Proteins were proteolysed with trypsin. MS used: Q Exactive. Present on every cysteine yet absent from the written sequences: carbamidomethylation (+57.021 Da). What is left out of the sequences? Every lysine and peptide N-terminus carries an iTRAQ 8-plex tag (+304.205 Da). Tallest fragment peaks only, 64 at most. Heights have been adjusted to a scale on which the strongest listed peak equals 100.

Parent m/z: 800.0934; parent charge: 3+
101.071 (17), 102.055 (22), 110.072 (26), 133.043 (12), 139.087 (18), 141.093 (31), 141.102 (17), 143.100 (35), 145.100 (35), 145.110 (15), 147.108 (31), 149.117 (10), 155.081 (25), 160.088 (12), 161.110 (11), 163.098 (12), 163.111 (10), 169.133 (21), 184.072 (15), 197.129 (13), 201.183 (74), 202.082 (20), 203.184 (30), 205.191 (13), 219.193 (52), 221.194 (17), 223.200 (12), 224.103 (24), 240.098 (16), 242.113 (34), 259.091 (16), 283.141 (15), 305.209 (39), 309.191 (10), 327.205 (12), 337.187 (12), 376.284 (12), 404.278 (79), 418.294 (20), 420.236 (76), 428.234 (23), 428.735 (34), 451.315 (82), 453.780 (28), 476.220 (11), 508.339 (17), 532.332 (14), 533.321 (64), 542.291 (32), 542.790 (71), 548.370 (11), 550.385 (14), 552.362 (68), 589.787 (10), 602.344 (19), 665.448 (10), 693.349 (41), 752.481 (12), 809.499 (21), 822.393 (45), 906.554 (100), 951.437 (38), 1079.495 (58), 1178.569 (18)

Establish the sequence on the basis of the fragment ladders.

A neutral mass of 2397.258 Da follows from the precursor at m/z 800.0934 with charge 3+.

From a start of water plus a proton (19.018), the y ions read from the C-terminal end:
y1 451.315: +432.297 = K(+304.21)
y2 552.362: +101.047 = T
y3 665.448: +113.086 = L/I
y4 752.481: +87.033 = S
y5 809.499: +57.018 = G
y6 906.554: +97.055 = P
From: last y ion; to: whole peptide (MH+); difference: 1491.71 = residues left unassigned

Start at 1.007 (a proton) and follow the b series from the N-terminus:
b1 420.236: +419.229 = D with the terminal +304.21
b2 533.321: +113.085 = L/I
b3 693.349: +160.028 = C(+57.02)
b4 822.393: +129.044 = E
b5 951.437: +129.044 = E
b6 1079.495: +128.058 = Q
b7 1178.569: +99.074 = V

Between the cleavages of b 1178.569 and y 906.554, by the precursor mass: 314.15 = a gap that could be Q + W

Putting the steps together: DLCEEQV(314.15 Da)PGSLTK. This is not a full sequence. Any L could be I.

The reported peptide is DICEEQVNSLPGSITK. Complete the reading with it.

314.15 = NSL (calculated 314.159)
The peptide's calculated mass is 2397.267 Da.

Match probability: 99%
Interpreted peaks: immonium Q at 101.07; immonium E at 102.06; immonium C(cam) at 133.04; int PGS-H2O at 224.10; int PGS at 242.11; tag ion at 305.21; b1 at 420.24; y1 at 451.32; y6²⁺ at 453.78; b2 at 533.32; y2 at 552.36; y9-NH3²⁺ at 602.34; y3 at 665.45; b3 at 693.35; y4 at 752.48; y5 at 809.50; b4 at 822.39; y6 at 906.55; b5 at 951.44; b6 at 1079.50; b7 at 1178.57